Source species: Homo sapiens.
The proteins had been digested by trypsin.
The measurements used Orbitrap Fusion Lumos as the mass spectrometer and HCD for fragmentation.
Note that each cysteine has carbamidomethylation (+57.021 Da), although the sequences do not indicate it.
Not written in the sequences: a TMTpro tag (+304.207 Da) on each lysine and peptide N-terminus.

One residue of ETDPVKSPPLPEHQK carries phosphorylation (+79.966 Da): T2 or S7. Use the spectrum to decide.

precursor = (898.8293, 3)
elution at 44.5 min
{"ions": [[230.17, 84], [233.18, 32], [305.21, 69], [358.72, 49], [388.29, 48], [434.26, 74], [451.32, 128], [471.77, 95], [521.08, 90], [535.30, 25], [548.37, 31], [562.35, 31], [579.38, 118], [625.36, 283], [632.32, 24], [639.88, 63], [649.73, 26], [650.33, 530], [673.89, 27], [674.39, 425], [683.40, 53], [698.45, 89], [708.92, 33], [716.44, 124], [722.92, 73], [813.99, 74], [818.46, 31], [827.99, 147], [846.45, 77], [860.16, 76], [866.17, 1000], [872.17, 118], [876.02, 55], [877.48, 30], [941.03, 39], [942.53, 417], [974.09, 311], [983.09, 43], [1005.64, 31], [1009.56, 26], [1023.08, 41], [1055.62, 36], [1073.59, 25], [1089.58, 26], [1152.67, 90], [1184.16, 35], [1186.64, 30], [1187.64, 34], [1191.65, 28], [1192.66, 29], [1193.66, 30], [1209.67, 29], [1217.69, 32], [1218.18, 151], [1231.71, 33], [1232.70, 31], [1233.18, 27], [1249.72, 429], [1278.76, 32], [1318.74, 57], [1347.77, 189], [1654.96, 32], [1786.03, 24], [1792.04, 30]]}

The assignment to S7 agrees with b6^2 at 639.88, b3 at 650.33 and b5 at 846.45, while the assignment to T2 does not. The modification lies on S7, hence ETDPVKS[Phospho]PPLPEHQK.

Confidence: 99%
Assignments:
- 866.17: parent-98^3
- 650.33: b3
- 1249.72: y8
- 674.39: b7-98^2
- 942.53: y5
- 974.09: y12-98^2
- 625.36: y8^2
- 1347.77: b7-98
- 827.99: b10-98^2
- 451.32: y1
- 716.44: y3
- 579.38: y2
- 471.77: y5^2
- 1152.67: y7
- 846.45: b5
- 434.26: b1
- 722.92: b8-98^2
- 305.21: cleaved tag
- 639.88: b6^2
- 1318.74: y9-98
- 876.02: y10-98^2
- 358.72: y3^2
- 1023.08: y12^2
- 941.03: b12-98^2
- 1055.62: y6
- 1231.71: y8-18
- 1654.96: b10-98
- 1278.76: b6
- 562.35: y2-17
- 1232.70: y8-17
- 818.46: a5
- 1009.56: b13-98^2
- 1073.59: b14-98^2
- 535.30: b2
- 632.32: b3-18